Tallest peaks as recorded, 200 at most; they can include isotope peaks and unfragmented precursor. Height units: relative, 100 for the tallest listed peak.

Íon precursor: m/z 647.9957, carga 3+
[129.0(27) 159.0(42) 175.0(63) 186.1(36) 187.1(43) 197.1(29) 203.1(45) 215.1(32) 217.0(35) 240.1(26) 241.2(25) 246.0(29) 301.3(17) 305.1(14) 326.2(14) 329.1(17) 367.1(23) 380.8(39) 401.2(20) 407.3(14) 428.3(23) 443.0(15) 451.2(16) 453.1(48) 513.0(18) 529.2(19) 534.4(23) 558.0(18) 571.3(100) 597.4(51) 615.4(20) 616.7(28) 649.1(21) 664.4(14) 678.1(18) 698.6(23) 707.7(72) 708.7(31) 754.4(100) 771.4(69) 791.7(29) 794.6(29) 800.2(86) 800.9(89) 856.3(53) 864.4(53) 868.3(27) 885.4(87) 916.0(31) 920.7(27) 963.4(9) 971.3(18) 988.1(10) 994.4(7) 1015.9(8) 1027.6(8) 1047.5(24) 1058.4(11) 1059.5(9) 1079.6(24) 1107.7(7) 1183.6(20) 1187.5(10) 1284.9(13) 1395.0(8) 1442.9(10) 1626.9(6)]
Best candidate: (+42.01)-ATEGQGSEQKIPGATNRR
Reliability: highly likely
Lower-ranked matches: nothing close
PTMs: acetylation on the N-terminus
Monoisotopic mass: 1940.9664 Da
Explained intensity: 43%
Interpreted peaks:
571.3: y10^2+
754.4: y7-NH3
800.2: y15^2+
707.7: y13^2+
771.4: y7
175.0: y1
864.4: y16^2+
453.1: y12^3+
187.1: a2
380.8: y10^3+
215.1: b2
197.1: b2-H2O
698.6: b14^2+ or y13-H2O^2+
428.3: y3-NH3
401.2: b4
529.2: b5
443.0: y8^2+
326.2: b3-H2O
1058.4: b10
994.4: y9-H2O

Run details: Source species: Danio rerio. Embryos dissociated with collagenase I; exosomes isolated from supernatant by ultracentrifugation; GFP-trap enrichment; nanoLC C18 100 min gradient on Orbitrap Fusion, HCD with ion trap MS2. For digestion, trypsin was used. Run on LTQ Orbitrap, fragmented with HCD. The fragment scans are low resolution (about ±0.5 m/z).